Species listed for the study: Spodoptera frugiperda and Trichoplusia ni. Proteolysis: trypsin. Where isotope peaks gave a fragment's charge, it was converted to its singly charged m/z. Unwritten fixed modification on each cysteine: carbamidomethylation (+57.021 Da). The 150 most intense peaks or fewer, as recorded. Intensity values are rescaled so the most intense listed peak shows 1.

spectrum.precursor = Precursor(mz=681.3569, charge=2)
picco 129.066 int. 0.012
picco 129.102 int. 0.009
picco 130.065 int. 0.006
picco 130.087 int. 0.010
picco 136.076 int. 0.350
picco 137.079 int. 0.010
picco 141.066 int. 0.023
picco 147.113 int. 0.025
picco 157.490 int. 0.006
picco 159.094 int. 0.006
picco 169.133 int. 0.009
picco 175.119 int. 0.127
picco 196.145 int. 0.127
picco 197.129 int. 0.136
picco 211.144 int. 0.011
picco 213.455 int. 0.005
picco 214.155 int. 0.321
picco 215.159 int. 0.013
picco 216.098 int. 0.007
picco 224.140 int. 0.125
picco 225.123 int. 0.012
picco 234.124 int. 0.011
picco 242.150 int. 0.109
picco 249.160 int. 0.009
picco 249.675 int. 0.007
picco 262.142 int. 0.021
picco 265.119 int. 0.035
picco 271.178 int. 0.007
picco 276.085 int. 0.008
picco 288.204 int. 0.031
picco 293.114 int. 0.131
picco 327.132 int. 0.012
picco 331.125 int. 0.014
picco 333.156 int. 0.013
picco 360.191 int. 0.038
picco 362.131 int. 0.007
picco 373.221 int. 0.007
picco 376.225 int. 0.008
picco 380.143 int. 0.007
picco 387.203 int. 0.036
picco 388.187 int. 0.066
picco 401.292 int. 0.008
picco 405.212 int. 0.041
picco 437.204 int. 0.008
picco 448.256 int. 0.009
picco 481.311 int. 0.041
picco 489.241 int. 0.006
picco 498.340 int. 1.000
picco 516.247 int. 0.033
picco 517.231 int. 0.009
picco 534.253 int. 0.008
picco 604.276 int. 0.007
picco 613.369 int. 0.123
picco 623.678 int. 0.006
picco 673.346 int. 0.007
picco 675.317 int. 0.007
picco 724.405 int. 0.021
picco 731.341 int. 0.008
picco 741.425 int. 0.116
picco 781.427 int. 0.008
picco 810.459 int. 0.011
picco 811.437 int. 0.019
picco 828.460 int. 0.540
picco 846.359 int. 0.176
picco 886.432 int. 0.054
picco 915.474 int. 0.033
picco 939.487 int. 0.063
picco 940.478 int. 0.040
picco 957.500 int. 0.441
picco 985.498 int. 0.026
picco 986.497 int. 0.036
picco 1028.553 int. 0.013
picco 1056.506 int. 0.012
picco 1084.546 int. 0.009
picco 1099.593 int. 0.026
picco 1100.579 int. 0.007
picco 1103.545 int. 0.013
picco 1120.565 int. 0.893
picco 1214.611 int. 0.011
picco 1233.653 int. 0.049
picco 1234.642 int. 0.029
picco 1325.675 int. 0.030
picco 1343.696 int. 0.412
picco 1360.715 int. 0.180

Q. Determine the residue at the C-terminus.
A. Arginine, written R.

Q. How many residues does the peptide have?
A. It has 11 residues.

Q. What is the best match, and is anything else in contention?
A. QLYESQDPLIR
How sure: 0.99

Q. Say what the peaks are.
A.
136.076  immonium Y
137.079  immonium Y isotope
175.119  y1+
211.144  int. PL
214.155  a2+
215.159  a2+ isotope
216.098  int. SQ
224.140  b2-H2O+
225.123  b2-NH3+
242.150  b2+
265.119  int. YE-CO
271.178  y2-NH3+
288.204  y2+
293.114  int. YE
331.125  int. SQD
380.143  int. YES
387.203  b3-H2O+
388.187  b3-NH3+
401.292  y3+
405.212  b3+
481.311  y4-NH3+
498.340  y4+
516.247  b4-H2O+
517.231  b4-NH3+
534.253  b4+
613.369  y5+
724.405  y6-NH3+
731.341  b6-H2O+
741.425  y6+
811.437  y7-NH3+
828.460  y7+
846.359  b7-H2O+
939.487  y8-H2O+
940.478  y8-NH3+
957.500  y8+
1056.506  b9-H2O+
1103.545  y9-NH3+
1120.565  y9+
1233.653  y10+

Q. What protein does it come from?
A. Exportin-7-B isoform X1 (LOC113505558, A0A7E5WTJ2, Trichoplusia ni), residues 16 to 26.

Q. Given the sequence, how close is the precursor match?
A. The calculated m/z equals 681.3566; accordingly, the error equals +0.4 ppm.

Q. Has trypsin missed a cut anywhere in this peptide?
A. None present.